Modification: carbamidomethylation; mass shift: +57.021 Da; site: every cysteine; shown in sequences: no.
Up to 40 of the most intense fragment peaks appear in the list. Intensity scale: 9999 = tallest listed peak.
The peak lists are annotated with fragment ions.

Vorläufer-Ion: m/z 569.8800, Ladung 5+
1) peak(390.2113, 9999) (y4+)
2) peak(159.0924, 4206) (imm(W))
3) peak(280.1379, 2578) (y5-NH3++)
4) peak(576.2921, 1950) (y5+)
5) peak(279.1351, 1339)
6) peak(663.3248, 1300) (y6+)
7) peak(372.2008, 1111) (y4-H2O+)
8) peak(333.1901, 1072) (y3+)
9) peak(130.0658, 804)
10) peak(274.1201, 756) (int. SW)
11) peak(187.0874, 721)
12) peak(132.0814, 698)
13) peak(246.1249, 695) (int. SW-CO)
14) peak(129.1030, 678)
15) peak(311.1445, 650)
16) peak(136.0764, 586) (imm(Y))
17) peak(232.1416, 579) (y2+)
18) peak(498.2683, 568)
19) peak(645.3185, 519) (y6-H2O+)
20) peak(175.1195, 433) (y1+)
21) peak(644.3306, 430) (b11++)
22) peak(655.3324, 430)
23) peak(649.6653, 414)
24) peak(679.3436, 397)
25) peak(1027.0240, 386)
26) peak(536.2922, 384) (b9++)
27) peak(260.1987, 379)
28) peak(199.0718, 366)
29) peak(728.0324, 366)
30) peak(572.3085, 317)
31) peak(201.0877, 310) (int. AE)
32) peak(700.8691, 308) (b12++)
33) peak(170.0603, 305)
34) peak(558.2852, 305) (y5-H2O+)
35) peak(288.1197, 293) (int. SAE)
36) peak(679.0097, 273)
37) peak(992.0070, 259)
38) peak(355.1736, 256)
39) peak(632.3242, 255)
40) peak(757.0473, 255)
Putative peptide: KNNRQPYAVSELAGHQ[Deamidated]TSAESWGTGR
Est. probability: 0.75
Alternatives: KNNRQPYAVSELAGHQTSAESWGTGR selected as M+1 [0.10]
The extra dalton could be deamidation or an isotope peak.
From protein: Large ribosomal subunit protein uL4 (RPL4, P36578) | Observed mass: 2844.364 Da

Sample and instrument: Source organism: Homo sapiens. The peptides result from digestion with trypsin. Ions fragmented via HCD.